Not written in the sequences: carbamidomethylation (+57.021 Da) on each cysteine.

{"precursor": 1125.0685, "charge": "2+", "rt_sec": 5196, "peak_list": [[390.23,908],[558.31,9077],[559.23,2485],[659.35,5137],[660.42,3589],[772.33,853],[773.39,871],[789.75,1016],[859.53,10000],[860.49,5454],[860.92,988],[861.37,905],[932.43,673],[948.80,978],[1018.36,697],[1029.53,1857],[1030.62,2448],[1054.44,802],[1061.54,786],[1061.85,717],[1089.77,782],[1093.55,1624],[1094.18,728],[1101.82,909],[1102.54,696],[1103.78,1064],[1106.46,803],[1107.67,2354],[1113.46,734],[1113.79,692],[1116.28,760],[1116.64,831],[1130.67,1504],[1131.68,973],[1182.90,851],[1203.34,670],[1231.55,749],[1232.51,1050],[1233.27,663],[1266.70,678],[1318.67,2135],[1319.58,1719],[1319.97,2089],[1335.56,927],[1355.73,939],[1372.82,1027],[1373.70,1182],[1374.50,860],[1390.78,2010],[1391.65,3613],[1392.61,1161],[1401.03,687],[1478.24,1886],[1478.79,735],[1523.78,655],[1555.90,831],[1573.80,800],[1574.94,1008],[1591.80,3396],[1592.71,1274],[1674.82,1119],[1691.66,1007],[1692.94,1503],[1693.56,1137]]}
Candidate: LIVSNMDSASTTGISLTPASQR
Conf.: confident
Modified residues: none; Molecular formula: C93H161N27O35S; Mass error: -6.4 ppm; Bonds covered: 11 of 21; Protein's organism: Prymnesium parvum; Neutral mass: 2248.122 Da; Order not fixed by the main ion series: L1-M6, S8-A9, G13-I14, P18-A19, S20-R22
Ion assignments: y3 at 390.23; y5 at 558.31; y5 iso1 at 559.23; y6 at 659.35; y7 at 772.33; b7 at 773.39; y8 at 859.53; b10 at 1018.36; y10 at 1029.53; b11-NH3 at 1102.54; y11-NH3 at 1113.46; parent-H2O^2 at 1116.28; y11 at 1130.67; y11 iso1 at 1131.68; y12 at 1231.55; y13 at 1318.67; y13 iso1 at 1319.58; b14-NH3 at 1373.70; b14-NH3 iso1 at 1374.50; b14 at 1390.78; y16 at 1591.80; y16 iso1 at 1592.71; b17-NH3 at 1674.82

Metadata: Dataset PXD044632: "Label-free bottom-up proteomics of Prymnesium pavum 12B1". Biological source: Prymnesium parvum. Sample details: strain: 12B1; material: lyophilized cell pellet; extract: tryptic peptides (urea/SDS lysate). Digest: trypsin. Precursors were fragmented using CID; instrument: Orbitrap Fusion. Fragments were measured at unit resolution, so match them within 0.5 m/z.